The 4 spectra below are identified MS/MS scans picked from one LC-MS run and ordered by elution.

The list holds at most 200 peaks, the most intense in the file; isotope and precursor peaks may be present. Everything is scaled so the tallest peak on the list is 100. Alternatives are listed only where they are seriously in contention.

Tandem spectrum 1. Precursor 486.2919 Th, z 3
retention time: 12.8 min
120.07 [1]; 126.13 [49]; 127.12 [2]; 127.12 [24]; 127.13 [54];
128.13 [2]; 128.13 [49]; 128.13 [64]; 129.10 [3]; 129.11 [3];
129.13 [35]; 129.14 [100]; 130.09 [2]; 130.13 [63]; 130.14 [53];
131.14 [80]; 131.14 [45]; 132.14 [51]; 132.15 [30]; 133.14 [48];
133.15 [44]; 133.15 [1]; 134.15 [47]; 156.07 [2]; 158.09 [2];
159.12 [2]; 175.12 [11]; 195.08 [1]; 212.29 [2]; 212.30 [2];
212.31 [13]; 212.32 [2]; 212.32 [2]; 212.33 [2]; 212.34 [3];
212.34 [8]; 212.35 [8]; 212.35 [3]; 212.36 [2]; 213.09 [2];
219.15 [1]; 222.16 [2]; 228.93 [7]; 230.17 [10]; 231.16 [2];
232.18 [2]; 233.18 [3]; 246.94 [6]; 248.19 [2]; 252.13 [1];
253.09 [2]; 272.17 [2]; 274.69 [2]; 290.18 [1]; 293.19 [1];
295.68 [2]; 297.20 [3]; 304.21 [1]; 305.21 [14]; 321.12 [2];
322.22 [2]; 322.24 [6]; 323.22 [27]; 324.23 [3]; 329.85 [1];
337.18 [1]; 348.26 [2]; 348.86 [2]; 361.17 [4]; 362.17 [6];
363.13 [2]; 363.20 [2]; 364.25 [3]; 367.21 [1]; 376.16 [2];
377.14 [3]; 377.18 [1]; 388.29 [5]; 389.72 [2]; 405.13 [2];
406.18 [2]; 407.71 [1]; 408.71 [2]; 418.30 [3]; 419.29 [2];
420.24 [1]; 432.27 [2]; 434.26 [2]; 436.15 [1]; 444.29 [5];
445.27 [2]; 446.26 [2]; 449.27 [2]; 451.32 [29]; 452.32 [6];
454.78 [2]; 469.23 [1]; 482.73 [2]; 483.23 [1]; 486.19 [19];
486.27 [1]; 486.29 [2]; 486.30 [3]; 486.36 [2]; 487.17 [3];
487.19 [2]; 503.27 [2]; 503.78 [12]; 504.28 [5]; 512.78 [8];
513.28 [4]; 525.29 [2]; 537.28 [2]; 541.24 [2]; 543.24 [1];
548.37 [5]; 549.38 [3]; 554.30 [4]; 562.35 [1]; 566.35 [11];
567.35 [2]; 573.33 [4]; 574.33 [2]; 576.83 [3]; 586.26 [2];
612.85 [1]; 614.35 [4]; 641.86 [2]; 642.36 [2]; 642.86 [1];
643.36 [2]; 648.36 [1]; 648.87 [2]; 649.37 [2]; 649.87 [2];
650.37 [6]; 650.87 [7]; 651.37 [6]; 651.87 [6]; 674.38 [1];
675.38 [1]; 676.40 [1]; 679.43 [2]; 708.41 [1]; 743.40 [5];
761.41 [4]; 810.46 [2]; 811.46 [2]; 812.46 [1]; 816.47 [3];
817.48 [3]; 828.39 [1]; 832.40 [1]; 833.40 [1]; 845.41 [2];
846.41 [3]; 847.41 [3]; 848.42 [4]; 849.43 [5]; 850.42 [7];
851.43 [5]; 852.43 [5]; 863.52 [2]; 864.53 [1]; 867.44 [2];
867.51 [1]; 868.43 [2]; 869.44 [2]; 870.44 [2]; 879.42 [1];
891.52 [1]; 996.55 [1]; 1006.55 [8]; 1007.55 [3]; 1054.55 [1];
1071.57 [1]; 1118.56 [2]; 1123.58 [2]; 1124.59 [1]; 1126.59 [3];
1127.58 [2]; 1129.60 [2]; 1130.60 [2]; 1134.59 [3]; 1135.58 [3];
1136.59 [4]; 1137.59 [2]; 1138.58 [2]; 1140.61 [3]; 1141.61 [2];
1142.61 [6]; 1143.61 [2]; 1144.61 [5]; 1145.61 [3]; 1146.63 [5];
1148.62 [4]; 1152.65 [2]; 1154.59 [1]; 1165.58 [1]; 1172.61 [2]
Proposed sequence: (+304.21)-RETSLDK(+304.21)
Conf.: probable, 90%
Peak labels: y1 = 451.32; y2 = 566.35; y3 = 679.43; y5 = 867.51; y5++ = 434.26; y6 = 996.55; b1++ = 231.16; b2++ = 295.68; b4++ = 389.72; b5 = 891.52; b5++ = 446.26; b6 = 1006.55; b6++ = 503.78; b2-NH3 = 573.33; b3-NH3 = 674.38; b4-NH3 = 761.41; a5 = 863.52; p+++ = 486.29; imm R = 129.11; cleaved tag = 305.21; reporter ion = 126.13; reporter ion = 127.12; reporter ion = 127.12; reporter ion = 127.13; reporter ion = 128.13; reporter ion = 128.13; reporter ion = 128.13; reporter ion = 129.13; reporter ion = 129.14; reporter ion = 130.13; reporter ion = 130.14; reporter ion = 131.14; reporter ion = 131.14; reporter ion = 132.14; reporter ion = 132.15; reporter ion = 133.14; reporter ion = 133.15; reporter ion = 133.15; reporter ion = 134.15; y1 M+1 = 452.32; b6++ M+1 = 504.28; y2 M+1 = 567.35; b2-NH3 M+1 = 574.33; a5 M+1 = 864.53; b6 M+1 = 1007.55

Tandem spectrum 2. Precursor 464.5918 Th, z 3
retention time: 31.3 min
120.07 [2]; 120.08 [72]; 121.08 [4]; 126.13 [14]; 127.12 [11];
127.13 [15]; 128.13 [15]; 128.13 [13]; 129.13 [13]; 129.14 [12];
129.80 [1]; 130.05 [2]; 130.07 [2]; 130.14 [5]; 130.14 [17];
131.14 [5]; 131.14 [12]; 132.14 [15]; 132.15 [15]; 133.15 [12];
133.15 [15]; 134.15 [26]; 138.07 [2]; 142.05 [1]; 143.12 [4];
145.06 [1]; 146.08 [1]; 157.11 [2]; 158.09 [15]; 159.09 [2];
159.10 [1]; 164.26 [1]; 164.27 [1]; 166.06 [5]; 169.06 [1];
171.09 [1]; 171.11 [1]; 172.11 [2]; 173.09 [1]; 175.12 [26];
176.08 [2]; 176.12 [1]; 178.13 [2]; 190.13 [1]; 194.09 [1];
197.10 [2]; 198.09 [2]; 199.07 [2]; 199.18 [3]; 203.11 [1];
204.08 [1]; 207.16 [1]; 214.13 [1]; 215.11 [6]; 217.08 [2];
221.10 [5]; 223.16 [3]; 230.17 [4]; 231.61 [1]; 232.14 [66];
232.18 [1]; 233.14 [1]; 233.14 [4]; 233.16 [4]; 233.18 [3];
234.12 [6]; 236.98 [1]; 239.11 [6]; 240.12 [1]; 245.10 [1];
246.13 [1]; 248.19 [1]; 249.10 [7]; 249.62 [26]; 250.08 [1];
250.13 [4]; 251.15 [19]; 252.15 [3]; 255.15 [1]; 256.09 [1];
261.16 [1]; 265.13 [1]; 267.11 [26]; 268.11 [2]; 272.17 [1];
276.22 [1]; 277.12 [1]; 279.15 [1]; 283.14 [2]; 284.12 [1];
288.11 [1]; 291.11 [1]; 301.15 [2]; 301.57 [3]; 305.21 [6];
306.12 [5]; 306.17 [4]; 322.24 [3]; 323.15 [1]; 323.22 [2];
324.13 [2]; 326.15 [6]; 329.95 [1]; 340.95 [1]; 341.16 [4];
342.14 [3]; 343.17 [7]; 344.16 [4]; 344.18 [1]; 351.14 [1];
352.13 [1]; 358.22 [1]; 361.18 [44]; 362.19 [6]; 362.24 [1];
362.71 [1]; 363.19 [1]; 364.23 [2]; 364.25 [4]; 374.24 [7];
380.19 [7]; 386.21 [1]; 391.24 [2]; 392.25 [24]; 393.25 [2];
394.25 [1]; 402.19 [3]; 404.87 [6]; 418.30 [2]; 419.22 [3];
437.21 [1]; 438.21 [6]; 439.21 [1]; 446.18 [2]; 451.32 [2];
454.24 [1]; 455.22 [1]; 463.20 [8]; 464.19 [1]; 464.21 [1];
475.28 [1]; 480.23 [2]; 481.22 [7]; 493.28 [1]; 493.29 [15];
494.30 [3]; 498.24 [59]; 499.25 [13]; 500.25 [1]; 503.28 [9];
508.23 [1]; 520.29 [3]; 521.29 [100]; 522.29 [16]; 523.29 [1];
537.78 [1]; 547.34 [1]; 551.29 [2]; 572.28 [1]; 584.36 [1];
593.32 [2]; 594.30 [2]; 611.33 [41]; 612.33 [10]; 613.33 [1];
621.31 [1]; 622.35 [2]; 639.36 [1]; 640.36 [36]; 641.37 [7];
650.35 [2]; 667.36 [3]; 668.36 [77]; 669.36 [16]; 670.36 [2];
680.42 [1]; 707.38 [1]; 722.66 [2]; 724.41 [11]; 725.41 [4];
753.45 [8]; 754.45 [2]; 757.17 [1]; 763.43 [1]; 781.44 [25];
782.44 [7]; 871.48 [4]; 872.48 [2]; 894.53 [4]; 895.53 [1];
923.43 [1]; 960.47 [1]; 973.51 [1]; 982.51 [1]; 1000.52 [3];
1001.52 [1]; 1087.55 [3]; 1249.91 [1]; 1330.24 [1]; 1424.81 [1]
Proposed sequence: (+304.21)-SEFLLHEGR
Conf.: confident, 99%
Peak labels: y1 = 175.12; y2 = 232.14; y3 = 361.18; y4 = 498.24; y4++ = 249.62; y5 = 611.33; y5++ = 306.17; y6 = 724.41; y6++ = 362.71; y7 = 871.48; y8 = 1000.52; b1 = 392.25; b2 = 521.29; b3 = 668.36; b4 = 781.44; b5 = 894.53; y1-H2O = 157.11; y1-NH3 = 158.09; y2-H2O = 214.13; y2-NH3 = 215.11; y3-H2O = 343.17; y3-NH3 = 344.16; y4-H2O = 480.23; y4-NH3 = 481.22; y5-H2O = 593.32; y5-NH3 = 594.30; y6-NH3 = 707.38; y8-H2O = 982.51; b2-H2O = 503.28; b3-H2O = 650.35; b4-H2O = 763.43; a1 = 364.25; a2 = 493.29; a3 = 640.36; a4 = 753.45; int LH-CO = 223.16; int FL-CO = 233.16; int HE-CO = 239.11; int HE-H2O = 249.10; int LH = 251.15; int FL = 261.16; int HE = 267.11; int EF = 277.12; int HEG-H2O = 306.12; int HEG = 324.13; int LLH = 364.23; int LHE = 380.19; int LHEG = 437.21; int LLHE = 493.28; imm F = 120.08; cleaved tag = 305.21; reporter ion = 126.13; reporter ion = 127.12; reporter ion = 127.13; reporter ion = 128.13; reporter ion = 128.13; reporter ion = 129.13; reporter ion = 129.14; reporter ion = 130.14; reporter ion = 130.14; reporter ion = 131.14; reporter ion = 131.14; reporter ion = 132.14; reporter ion = 132.15; reporter ion = 133.15; reporter ion = 133.15; reporter ion = 134.15; imm F M+1 = 121.08; y1-NH3 M+1 = 159.10; y1 M+1 = 176.12; y2 M+1 = 233.14; int HE-CO M+1 = 240.12; y4++ M+1 = 250.13; int LH M+1 = 252.15; int HE M+1 = 268.11; y3-H2O M+1 = 344.18; y3 M+1 = 362.19; y3 M+2 = 363.19; b1 M+1 = 393.25; b1 M+2 = 394.25; a2 M+1 = 494.30; y4 M+1 = 499.25; y4 M+2 = 500.25; b2 M+1 = 522.29; b2 M+2 = 523.29; y5 M+1 = 612.33; y5 M+2 = 613.33; a3 M+1 = 641.37; b3 M+1 = 669.36; b3 M+2 = 670.36; y6 M+1 = 725.41; a4 M+1 = 754.45; b4 M+1 = 782.44; y7 M+1 = 872.48; b5 M+1 = 895.53; y8 M+1 = 1001.52

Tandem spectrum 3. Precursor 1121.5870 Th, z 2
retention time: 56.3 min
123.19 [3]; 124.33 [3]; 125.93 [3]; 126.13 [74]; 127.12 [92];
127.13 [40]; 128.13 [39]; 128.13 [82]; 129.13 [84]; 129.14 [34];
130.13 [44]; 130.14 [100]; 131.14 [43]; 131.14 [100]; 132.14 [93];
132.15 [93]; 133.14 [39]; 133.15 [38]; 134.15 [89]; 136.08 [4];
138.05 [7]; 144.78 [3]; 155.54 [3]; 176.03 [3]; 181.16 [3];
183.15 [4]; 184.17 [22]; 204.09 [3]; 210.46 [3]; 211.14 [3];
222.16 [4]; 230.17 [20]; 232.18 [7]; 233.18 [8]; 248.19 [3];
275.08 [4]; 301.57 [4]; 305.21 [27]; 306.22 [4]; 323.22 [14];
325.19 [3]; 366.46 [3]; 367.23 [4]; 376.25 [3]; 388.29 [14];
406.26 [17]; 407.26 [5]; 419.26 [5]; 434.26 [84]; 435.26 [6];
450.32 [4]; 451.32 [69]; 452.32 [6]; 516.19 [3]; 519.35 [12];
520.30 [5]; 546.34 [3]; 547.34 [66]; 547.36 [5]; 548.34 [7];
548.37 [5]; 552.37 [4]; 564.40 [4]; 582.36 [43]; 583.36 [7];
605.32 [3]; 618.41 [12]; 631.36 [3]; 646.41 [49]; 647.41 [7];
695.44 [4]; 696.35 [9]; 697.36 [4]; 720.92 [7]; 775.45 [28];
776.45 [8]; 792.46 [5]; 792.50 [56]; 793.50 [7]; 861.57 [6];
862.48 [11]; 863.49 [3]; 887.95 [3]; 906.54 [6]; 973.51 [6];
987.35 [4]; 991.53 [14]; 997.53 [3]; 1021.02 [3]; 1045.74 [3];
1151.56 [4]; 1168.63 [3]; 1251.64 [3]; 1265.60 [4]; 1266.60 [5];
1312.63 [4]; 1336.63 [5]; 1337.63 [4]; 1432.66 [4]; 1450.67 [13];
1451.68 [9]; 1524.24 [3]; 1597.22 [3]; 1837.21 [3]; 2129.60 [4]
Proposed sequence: (+304.21)-ELVESEC(+57.02)GGANPLMK(+304.21)
Conf.: confident, 99%
Peak labels: y1 = 451.32; y2 = 582.36; y3 = 695.44; y4 = 792.50; y5 = 906.54; y9 = 1251.64; b1 = 434.26; b2 = 547.34; b3 = 646.41; b4 = 775.45; b5 = 862.48; b6 = 991.53; b7 = 1151.56; b9 = 1265.60; b10 = 1336.63; b11 = 1450.67; b6-H2O = 973.51; b11-H2O = 1432.66; a1 = 406.26; a2 = 519.35; a3 = 618.41; int PL-CO = 183.15; int PL = 211.14; int C(+57.02)GG = 275.08; int NPL = 325.19; cleaved tag = 305.21; reporter ion = 126.13; reporter ion = 127.12; reporter ion = 127.13; reporter ion = 128.13; reporter ion = 128.13; reporter ion = 129.13; reporter ion = 129.14; reporter ion = 130.13; reporter ion = 130.14; reporter ion = 131.14; reporter ion = 131.14; reporter ion = 132.14; reporter ion = 132.15; reporter ion = 133.14; reporter ion = 133.15; reporter ion = 134.15; cleaved tag M+1 = 306.22; a1 M+1 = 407.26; b1 M+1 = 435.26; y1 M+1 = 452.32; b2 M+1 = 548.34; y2 M+1 = 583.36; b3 M+1 = 647.41; b4 M+1 = 776.45; y4 M+1 = 793.50; b5 M+1 = 863.49; b9 M+1 = 1266.60; b10 M+1 = 1337.63; b11 M+1 = 1451.68

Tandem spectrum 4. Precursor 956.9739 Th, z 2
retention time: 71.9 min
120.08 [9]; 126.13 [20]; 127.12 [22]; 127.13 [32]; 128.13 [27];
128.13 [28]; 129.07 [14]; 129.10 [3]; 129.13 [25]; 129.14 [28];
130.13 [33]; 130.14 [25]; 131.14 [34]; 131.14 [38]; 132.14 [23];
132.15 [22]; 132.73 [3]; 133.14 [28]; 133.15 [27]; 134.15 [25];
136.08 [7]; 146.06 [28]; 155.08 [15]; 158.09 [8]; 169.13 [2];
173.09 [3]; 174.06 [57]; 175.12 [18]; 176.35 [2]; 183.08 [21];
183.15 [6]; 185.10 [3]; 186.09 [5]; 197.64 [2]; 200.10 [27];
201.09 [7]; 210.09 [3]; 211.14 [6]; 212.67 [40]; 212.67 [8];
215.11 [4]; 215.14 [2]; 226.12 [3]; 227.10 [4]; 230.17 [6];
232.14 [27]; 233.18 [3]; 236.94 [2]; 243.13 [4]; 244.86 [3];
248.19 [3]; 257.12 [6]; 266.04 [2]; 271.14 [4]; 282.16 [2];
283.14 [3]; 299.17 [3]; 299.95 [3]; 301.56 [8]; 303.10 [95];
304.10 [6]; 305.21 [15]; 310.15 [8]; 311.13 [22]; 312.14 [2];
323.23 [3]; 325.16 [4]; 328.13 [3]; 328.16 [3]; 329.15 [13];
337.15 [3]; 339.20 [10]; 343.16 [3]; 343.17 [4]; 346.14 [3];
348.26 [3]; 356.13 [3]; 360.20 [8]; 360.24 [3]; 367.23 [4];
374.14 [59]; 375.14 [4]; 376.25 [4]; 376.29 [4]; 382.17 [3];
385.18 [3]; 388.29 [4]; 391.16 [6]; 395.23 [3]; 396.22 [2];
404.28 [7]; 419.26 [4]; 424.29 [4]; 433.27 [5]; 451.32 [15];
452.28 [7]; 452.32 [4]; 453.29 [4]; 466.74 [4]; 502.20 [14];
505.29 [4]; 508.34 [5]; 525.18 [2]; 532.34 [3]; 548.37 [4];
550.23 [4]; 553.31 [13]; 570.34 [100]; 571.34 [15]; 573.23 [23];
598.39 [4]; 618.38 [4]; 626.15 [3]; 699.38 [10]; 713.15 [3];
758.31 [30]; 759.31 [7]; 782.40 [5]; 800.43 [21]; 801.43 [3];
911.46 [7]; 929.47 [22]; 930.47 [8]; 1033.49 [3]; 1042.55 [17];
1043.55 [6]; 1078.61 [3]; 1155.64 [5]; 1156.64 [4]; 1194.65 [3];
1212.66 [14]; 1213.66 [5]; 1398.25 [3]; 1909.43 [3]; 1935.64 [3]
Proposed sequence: (+42.01)-MEAQAQGLLETEPLQGR
Conf.: confident, 99%
Peak labels: y1 = 175.12; y2 = 232.14; y3 = 360.20; y5 = 570.34; y6 = 699.38; y7 = 800.43; y8 = 929.47; y9 = 1042.55; y10 = 1155.64; y11 = 1212.66; b1 = 174.06; b2 = 303.10; b3 = 374.14; b4 = 502.20; b5 = 573.23; b7 = 758.31; y1-NH3 = 158.09; y2-NH3 = 215.11; y3-NH3 = 343.17; y5-NH3 = 553.31; y8-H2O = 911.46; y11-H2O = 1194.65; b3-H2O = 356.13; a1 = 146.06; a3 = 346.14; int EA-CO = 173.09; int EA-H2O = 183.08; int PL-CO = 183.15; int QG = 186.09; int AQ = 200.10; int EA = 201.09; int PL = 211.14; int LE-CO = 215.14; int EP = 227.10; int LE = 243.13; int AQG = 257.12; int AQA = 271.14; int QGL = 299.17; int EAQ-H2O = 311.13; int QAQ = 328.16; int EAQ = 329.15; int PLQ = 339.20; int QAQG = 385.18; int PLQG = 396.22; reporter ion = 126.13; reporter ion = 127.12; reporter ion = 127.13; reporter ion = 128.13; reporter ion = 128.13; reporter ion = 129.13; reporter ion = 129.14; reporter ion = 130.13; reporter ion = 130.14; reporter ion = 131.14; reporter ion = 131.14; reporter ion = 132.14; reporter ion = 132.15; reporter ion = 133.14; reporter ion = 133.15; reporter ion = 134.15; b2 M+1 = 304.10; int EAQ-H2O M+1 = 312.14; b3 M+1 = 375.14; y5 M+1 = 571.34; b7 M+1 = 759.31; y7 M+1 = 801.43; y8 M+1 = 930.47; y9 M+1 = 1043.55; y10 M+1 = 1156.64; y11 M+1 = 1213.66

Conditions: The biological material was derived from Rattus norvegicus. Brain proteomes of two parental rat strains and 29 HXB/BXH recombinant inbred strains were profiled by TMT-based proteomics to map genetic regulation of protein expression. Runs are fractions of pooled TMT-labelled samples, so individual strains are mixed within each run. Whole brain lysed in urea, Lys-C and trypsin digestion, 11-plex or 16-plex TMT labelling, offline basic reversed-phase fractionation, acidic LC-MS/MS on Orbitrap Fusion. Recorded for this sample: material: whole brain. The proteins were cleaved with trypsin. Mass spectrometer Orbitrap Fusion, fragmentation HCD.